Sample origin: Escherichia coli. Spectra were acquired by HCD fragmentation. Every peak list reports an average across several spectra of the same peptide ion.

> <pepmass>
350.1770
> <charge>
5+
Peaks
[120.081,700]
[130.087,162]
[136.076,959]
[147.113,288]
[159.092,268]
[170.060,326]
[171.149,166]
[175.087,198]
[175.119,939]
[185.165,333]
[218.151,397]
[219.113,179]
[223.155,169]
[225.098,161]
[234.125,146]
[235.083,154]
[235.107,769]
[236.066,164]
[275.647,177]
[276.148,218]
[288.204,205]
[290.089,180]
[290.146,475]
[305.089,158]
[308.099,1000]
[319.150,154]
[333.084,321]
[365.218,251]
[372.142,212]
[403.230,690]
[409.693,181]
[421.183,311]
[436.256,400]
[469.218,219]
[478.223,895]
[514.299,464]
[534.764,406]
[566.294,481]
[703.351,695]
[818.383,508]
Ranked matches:
1. DDHLVVLHDHYLDR	0.99
Molecular formula: C77H115N23O24
Matched intensity: 44%
Backbone bonds with an ion: 8 of 13
Order not fixed by the main ion series: D1-V6
Marked peaks:
Y immonium: 136.076
y1: 175.119
y7^2: 478.223
y5: 703.351
y3: 403.230
y6: 818.383
y4: 566.294
y2: 290.146
y8^2: 534.764
y7-H2O^2: 469.218
y6^2: 409.693
y7^3: 319.150